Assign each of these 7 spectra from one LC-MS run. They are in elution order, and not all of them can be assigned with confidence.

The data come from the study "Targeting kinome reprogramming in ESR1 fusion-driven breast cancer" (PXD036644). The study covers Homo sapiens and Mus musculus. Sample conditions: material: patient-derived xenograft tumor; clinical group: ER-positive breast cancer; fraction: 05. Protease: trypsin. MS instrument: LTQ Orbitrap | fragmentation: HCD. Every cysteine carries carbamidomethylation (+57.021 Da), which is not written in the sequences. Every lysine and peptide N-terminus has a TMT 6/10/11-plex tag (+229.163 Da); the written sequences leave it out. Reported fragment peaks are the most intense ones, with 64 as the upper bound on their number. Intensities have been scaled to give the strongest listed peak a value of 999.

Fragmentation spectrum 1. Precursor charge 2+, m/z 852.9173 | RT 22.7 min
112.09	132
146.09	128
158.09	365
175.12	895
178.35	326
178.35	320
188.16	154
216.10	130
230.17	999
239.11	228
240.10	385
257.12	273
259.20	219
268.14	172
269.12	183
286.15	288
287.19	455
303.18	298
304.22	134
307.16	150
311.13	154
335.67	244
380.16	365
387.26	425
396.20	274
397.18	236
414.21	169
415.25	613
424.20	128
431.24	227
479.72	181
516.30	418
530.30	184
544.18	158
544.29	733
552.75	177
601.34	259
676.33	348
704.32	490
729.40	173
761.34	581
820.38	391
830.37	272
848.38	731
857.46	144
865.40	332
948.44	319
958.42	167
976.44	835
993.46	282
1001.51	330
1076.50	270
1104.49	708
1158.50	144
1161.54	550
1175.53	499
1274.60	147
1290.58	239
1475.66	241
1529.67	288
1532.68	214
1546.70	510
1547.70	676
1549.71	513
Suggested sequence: GQECGSQQAVQQR
Estimated confidence: confident
Also possible: nothing close
Species: Mus musculus
Fragment assignments:
cleaved tag: 230.17
y1: 175.12
b7: 976.44
b3: 544.29
b6: 848.38
b8: 1104.49
b2: 415.25
b5: 761.34
y10: 1161.54
b9: 1175.53
b4: 704.32
b1: 287.19
a2: 387.26
a3: 516.30
a6: 820.38
y1-NH3: 158.09
a4: 676.33
y9: 1001.51
a7: 948.44
y2: 303.18
y2-NH3: 286.15
QQ internal: 257.12
b6-H2O: 830.37
a8: 1076.50
y5: 601.34
y11: 1290.58
y3: 431.24
a1: 259.20
y4: 530.30
y6: 729.40
y3-NH3: 414.21
b7-H2O: 958.42
b10: 1274.60
b9-NH3: 1158.50
y7: 857.46
imm. R-NH3: 112.09
SQ internal: 216.10

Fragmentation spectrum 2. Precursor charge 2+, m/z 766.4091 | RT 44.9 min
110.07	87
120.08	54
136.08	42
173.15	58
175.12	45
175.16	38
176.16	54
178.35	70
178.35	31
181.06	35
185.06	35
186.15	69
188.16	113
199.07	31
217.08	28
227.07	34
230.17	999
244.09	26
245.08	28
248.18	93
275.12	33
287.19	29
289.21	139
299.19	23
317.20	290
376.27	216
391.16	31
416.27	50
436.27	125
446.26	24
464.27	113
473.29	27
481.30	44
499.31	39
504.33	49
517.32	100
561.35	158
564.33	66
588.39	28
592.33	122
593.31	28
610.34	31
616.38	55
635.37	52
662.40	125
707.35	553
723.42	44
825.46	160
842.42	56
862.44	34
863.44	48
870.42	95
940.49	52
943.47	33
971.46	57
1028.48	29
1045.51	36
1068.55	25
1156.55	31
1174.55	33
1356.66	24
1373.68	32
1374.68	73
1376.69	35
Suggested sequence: SFQDYTGQK
Estimated confidence: confident
Also possible: nothing close
Fragment assignments:
cleaved tag: 230.17
b4: 707.35
b1: 317.20
y1: 376.27
y5: 825.46
y3: 561.35
a1: 289.21
a2: 436.27
y4: 662.40
b3: 592.33
b2: 464.27
b5: 870.42
a3: 564.33
b6: 971.46
a5: 842.42
imm. F: 120.08
y6: 940.49
y2: 504.33
imm. Y: 136.08
a6: 943.47
FQD internal: 391.16
b8: 1156.55
b7: 1028.48
QD internal: 244.09
y7: 1068.55
b2-H2O: 446.26

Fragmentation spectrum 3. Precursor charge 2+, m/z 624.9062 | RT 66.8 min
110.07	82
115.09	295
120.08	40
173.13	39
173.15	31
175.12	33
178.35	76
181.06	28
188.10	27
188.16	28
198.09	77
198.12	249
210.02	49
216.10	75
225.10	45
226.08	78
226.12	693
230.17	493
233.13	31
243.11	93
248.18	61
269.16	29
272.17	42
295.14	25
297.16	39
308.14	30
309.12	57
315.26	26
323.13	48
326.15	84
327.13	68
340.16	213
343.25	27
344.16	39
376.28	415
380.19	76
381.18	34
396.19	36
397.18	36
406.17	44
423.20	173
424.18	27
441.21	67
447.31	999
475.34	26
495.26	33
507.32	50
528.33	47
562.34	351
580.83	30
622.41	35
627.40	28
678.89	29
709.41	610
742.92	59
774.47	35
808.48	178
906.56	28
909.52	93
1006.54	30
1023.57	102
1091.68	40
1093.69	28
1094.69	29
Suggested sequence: LGQVFVK
Estimated confidence: likely
Also possible: IGQVFVK, unlikely
The sequence fits with Ile and with Leu.
Fragment assignments for the leading candidate:
cleaved tag: 230.17
y1: 376.28
b3: 528.33
imm. F: 120.08
y3: 622.41
b5: 774.47
b4: 627.40
y6: 906.56
b1: 343.25
a1: 315.26
y2: 475.34

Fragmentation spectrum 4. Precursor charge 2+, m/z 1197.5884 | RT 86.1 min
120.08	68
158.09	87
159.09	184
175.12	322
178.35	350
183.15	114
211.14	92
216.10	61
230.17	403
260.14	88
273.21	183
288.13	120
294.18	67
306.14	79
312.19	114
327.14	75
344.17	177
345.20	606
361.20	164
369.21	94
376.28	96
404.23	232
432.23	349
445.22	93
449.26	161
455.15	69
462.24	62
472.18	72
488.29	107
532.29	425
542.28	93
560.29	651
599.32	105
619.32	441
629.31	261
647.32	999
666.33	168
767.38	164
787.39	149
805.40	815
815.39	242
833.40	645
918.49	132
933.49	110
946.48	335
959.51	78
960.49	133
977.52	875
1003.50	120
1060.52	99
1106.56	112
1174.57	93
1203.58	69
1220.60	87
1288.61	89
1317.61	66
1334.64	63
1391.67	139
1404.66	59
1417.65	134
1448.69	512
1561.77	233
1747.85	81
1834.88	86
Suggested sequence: DSQSWIGGNNEPLTGFTWR
Estimated confidence: confident
Also possible: nothing close
Fragment assignments:
b4: 647.32
y8: 977.52
a5: 805.40
b3: 560.29
b5: 833.40
b1: 345.20
y13: 1448.69
a4: 619.32
a3: 532.29
cleaved tag: 230.17
b2: 432.23
b6: 946.48
y1: 175.12
b4-H2O: 629.31
b5-H2O: 815.39
y14: 1561.77
a2: 404.23
imm. W: 159.09
y2-NH3: 344.17
y5: 666.33
y2: 361.20
y6: 767.38
y12: 1391.67
b11: 1417.65
y8-NH3: 960.49
a6: 918.49
TW internal: 288.13
b7: 1003.50
PL-CO internal: 183.15
PLT internal: 312.19
y9: 1106.56
b8: 1060.52
PLTG internal: 369.21
b9: 1174.57
y3-NH3: 445.22
b3-H2O: 542.28
PL internal: 211.14
b10: 1288.61
TW-CO internal: 260.14
y10: 1220.60
y1-NH3: 158.09
y16: 1834.88
y15: 1747.85
TGF internal: 306.14
y8-H2O: 959.51
y10-NH3: 1203.58
imm. F: 120.08
PLT-H2O internal: 294.18
y11-NH3: 1317.61
y11: 1334.64
y3: 462.24
SQ internal: 216.10

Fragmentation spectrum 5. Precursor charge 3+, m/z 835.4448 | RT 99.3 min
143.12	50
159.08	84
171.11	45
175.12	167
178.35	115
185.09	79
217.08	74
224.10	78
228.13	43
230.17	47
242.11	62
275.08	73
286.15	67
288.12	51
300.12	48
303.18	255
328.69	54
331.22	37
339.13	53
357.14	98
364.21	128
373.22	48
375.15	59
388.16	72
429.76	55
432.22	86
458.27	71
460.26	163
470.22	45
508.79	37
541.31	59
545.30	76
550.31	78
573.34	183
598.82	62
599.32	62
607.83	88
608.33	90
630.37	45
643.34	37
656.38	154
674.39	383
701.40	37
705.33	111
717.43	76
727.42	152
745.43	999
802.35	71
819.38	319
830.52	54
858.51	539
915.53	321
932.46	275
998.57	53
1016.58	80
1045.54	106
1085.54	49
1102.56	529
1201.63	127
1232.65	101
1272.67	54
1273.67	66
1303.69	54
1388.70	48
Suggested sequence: TELTALGTTDAVGLLNCLEQR
Estimated confidence: confident
Also possible: nothing close
Species: Homo sapiens
Fragment assignments:
b5: 745.43
b6: 858.51
y9: 1102.56
b4: 674.39
b7: 915.53
y6: 819.38
y7: 932.46
y2: 303.18
b3: 573.34
y1: 175.12
b2: 460.26
b4-H2O: 656.38
b5-H2O: 727.42
y10: 1201.63
y5: 705.33
y8: 1045.54
b10: 1232.65
y3: 432.22
GT internal: 159.08
b8: 1016.58
a5: 717.43
y4: 545.30
TD internal: 217.08
NC internal: 275.08
LNC internal: 388.16
y6-NH3: 802.35
y2-NH3: 286.15
y11 M+1: 1273.67
GTTD internal: 375.15
a6: 830.52
b11: 1303.69
y11: 1272.67
b8-H2O: 998.57
TDA internal: 288.12
LG-CO internal: 143.12
y9-NH3: 1085.54
cleaved tag: 230.17
LG internal: 171.11
LN internal: 228.13
b1: 331.22

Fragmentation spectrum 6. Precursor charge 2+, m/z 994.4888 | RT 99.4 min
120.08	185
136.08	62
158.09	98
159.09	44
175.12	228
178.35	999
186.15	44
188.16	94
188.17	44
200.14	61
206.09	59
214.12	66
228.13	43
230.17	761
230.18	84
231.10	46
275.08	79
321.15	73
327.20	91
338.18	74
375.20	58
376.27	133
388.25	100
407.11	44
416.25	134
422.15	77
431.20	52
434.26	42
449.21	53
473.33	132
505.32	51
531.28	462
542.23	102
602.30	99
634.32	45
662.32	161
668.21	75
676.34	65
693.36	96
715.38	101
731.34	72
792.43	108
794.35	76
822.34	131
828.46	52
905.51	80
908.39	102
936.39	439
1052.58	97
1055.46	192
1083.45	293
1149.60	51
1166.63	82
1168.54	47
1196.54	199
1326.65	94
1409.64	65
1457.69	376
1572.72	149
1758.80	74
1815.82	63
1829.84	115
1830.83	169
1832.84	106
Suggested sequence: WDMCNFLVNLQYR
Estimated confidence: confident
Also possible: nothing close
Fragment assignments:
cleaved tag: 230.17
b2: 531.28
b5: 936.39
y11: 1457.69
b6: 1083.45
y1: 175.12
b7: 1196.54
a6: 1055.46
imm. F: 120.08
b3: 662.32
y12: 1572.72
b1: 416.25
b4: 822.34
y6: 792.43
a5: 908.39
a1: 388.25
y1-NH3: 158.09
y8: 1052.58
y5: 693.36
y10: 1326.65
LVN internal: 327.20
y9: 1166.63
y7: 905.51
CN internal: 275.08
CNF internal: 422.15
a4: 794.35
y2: 338.18
y2-NH3: 321.15
VN internal: 214.12
y5-NH3: 676.34
b9: 1409.64
imm. Y: 136.08
NL-CO internal: 200.14
NFL internal: 375.20
y3-NH3: 449.21
y9-NH3: 1149.60
a7: 1168.54
a3: 634.32
imm. W: 159.09
DMC internal: 407.11
NL internal: 228.13

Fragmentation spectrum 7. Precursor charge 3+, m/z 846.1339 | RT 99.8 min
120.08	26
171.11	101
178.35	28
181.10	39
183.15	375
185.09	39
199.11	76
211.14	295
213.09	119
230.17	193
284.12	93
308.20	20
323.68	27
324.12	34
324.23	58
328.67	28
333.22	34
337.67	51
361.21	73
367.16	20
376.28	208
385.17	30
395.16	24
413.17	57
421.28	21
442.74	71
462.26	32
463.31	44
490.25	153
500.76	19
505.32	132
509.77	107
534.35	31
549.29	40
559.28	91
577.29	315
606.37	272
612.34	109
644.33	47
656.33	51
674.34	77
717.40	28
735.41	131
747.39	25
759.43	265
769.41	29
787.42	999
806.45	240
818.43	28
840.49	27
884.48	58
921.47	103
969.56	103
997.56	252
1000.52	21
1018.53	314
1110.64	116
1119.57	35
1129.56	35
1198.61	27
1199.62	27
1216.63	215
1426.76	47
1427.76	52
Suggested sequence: MESPIPILPLPTPDAETEK
Estimated confidence: confident
Also possible: nothing close
Fragment assignments:
b5: 787.42
PI-CO internal: 183.15
b3: 577.29
y7: 1018.53
PI internal: 211.14
y3: 606.37
a5: 759.43
b7: 997.56
y5: 806.45
y9: 1216.63
y1: 376.28
cleaved tag: 230.17
b2: 490.25
y2: 505.32
y4: 735.41
PD internal: 213.09
b8: 1110.64
y7²⁺: 509.77
a7: 969.56
y6: 921.47
PT-CO internal: 171.11
PDA internal: 284.12
b3-H2O: 559.28
b4: 674.34
PT internal: 199.11
b1: 361.21
b6: 884.48
IPI internal: 324.23
PDAE internal: 413.17
y11 M+1: 1427.76
b4-H2O: 656.33
y11: 1426.76
a3: 549.29
SP internal: 185.09
PT-H2O internal: 181.10
y8: 1119.57
a1: 333.22
a2: 462.26
TPDA internal: 385.17
b5-H2O: 769.41
y4-H2O: 717.40
y9-H2O M+1: 1199.62
y9-H2O: 1198.61
y7-H2O: 1000.52
PIPI internal: 421.28
PIP internal: 308.20
y7-H2O²⁺: 500.76